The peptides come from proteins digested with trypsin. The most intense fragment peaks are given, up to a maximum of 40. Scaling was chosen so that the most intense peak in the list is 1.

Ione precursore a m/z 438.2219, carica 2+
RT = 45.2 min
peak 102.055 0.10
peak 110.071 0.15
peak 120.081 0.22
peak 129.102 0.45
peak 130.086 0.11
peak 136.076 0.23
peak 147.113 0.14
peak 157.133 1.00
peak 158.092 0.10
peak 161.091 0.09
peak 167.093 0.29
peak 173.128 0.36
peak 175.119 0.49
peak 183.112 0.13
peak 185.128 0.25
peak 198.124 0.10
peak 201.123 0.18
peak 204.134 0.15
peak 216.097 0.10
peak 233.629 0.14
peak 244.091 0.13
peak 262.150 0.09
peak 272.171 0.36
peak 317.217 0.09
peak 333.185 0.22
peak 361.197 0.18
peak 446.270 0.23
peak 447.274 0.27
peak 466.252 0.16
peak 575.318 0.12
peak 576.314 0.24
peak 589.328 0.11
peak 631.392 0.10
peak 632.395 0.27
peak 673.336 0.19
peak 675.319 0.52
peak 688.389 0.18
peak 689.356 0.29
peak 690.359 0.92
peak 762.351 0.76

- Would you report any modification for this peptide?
  No modifications to list.

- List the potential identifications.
  LSGQEWR (98%)

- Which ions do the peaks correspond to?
  762.351 y6 | 675.319 y5 | 175.119 y1 | 173.128 a2 | 201.123 b2 | 361.197 y2 | 183.112 b2-H2O | 158.092 y1-NH3 | 102.055 imm(E)

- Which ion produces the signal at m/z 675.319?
  The m/z 675.319 peak is y5, meaning the last 5 residues (GQEWR), charge 1+.